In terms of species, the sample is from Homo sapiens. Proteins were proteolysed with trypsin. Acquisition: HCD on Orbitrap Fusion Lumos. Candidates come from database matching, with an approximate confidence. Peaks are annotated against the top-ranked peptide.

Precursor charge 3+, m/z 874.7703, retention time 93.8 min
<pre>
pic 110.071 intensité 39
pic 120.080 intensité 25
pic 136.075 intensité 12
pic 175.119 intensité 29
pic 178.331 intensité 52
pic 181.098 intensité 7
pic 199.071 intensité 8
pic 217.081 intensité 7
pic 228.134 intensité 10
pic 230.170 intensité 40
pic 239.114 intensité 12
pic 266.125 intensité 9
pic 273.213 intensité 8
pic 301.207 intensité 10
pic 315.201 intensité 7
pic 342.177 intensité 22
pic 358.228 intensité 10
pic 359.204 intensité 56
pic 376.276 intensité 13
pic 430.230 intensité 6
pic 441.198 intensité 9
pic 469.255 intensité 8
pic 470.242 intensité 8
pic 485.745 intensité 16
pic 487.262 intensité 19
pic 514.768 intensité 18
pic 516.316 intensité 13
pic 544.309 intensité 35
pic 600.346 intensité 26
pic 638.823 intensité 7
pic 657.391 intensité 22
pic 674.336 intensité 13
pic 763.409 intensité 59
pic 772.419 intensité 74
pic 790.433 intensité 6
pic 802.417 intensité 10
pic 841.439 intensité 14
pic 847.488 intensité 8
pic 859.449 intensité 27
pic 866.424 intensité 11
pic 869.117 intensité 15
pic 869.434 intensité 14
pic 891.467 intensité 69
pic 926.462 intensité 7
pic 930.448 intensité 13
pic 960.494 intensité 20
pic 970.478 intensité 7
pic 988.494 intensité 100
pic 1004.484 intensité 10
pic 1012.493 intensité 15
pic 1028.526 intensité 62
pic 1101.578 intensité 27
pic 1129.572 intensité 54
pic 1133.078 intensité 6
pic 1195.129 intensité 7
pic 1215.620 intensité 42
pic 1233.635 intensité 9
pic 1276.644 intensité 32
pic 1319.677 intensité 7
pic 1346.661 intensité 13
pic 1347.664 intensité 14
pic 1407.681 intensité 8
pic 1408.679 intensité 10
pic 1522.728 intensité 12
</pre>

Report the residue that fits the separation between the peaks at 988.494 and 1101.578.
Spacing 113.084 -> leucine or isoleucine (L/I), residue mass 113.084.

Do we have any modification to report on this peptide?
Yes. The peptide carries the following: a TMT 6/10/11-plex tag on the N-terminus.

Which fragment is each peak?
175.119 y1 +R | 359.204 y3 +PS | 487.262 y4 +Q | 600.346 y5 +L | 763.409 y6 +Y | 891.467 y7 +Q | 1028.526 y8 +H | 514.768 y8++ | 1129.572 y9 +T | 1276.644 y10 +F | 638.823 y10++ | 1407.681 y11 +M | 301.207 b1 +(tmt)-A | 358.228 b2 +G | 544.309 b3 +W | 657.391 b4 +L | 772.419 b5 +D | 859.449 b6 +S | 988.494 b7 +E | 1101.578 b8 +L | 1215.620 b9 +N | 1346.661 b10 +M | 866.424 b13++ +FTH | 930.448 b14++ +Q | 342.177 y3-NH3 | 469.255 y4-H2O | 841.439 b6-H2O | 970.478 b7-H2O | 273.213 a1 | 516.316 a3 | 960.494 a7 | 199.071 int. SE-H2O | 217.081 int. SE | 228.134 int. LN | 239.114 int. TH | 266.125 int. HQ | 110.071 imm. H | 120.080 imm. F | 136.075 imm. Y | 230.170 tag ion | 1347.664 b10 13C | 1408.679 y11 13C

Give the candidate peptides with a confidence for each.
(tmt)-AGWLDSELNMFTHQYLQPSR
Probability: 0.99
Other possibilities: none close

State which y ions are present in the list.
y1, y3, y4, y5, y6, y7, y8, y9, y10 and y11.

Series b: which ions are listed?
b1, b2, b3, b4, b5, b6, b7, b8, b9, b10, b13 and b14.

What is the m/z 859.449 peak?
The ion observed at m/z 859.449 is b6. It represents the first 6 residues (AGWLDS), charge 1+.

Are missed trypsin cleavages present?
Zero missed sites.